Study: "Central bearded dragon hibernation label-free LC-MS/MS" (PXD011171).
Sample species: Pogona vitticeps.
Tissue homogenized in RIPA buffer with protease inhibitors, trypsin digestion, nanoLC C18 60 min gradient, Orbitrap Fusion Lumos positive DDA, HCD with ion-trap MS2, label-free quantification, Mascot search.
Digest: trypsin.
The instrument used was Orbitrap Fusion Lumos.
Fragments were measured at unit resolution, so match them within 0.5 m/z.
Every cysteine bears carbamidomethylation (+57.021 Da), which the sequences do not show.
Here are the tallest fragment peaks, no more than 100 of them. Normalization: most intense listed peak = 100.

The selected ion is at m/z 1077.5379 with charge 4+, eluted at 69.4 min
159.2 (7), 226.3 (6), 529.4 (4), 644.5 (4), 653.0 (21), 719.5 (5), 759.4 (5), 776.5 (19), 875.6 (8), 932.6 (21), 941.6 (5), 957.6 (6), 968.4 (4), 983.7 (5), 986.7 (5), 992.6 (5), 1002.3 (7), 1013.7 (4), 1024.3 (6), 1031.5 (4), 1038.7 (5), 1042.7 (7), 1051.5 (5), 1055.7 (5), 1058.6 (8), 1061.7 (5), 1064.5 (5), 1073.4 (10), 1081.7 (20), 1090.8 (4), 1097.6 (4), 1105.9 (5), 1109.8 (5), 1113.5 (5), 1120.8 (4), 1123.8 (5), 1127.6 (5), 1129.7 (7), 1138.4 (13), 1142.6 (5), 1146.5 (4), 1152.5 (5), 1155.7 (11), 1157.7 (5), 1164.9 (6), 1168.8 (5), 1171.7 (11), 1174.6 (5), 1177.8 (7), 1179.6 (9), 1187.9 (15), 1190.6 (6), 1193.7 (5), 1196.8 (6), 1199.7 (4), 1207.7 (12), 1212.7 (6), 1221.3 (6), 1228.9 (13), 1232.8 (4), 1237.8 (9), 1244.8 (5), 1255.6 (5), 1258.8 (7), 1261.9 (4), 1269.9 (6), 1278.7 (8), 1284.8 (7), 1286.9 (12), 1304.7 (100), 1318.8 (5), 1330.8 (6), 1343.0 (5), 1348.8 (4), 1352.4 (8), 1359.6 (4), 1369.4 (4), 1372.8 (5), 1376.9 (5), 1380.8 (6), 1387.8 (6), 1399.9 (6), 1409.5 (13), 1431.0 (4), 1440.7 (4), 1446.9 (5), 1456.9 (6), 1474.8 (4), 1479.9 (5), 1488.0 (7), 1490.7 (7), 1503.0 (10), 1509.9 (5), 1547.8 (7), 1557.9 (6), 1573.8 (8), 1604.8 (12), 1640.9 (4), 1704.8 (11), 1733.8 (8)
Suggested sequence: SIRPM[+15.9949]DIQTIESSVMKTNNLVTVEGGWPQFGVGAEICAR
Certainty: 85%
Other possibilities: SIRPMDIQTIESSVM[+15.9949]KTNNLVTVEGGWPQFGVGAEICAR, probability 10%
Same sequence; the site is what is uncertain.
Modified residues: oxidation on M5 | Formula: C185H300N52O60S3 | Bonds covered: 19 of 38 | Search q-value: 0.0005 | Taxon: Pogona vitticeps | Neutral mass: 4306.122 Da
Ions assigned for the leading candidate: 719.5 y6, 776.5 y7, 875.6 y8, 932.6 y9, 1207.7 y11, 1304.7 y12, 653.0 y12²⁺, 1490.7 y13, 1547.8 y14, 1604.8 y15, 1733.8 y16, 957.6 b8, 1058.6 b9, 1171.7 b10, 1387.8 b12, 1474.8 b13, 1573.8 b14, 1704.8 b15, 1081.7 b19²⁺, 1138.4 b20²⁺, 1352.4 b24²⁺, 1380.8 b25²⁺, 1409.5 b26²⁺, 1061.7 y10-H2O, 1190.6 y11-NH3, 1286.9 y12-H2O, 1179.6 b21-NH3²⁺ or y22-NH3²⁺, 1187.9 y22²⁺ or b21²⁺, 159.2 immonium W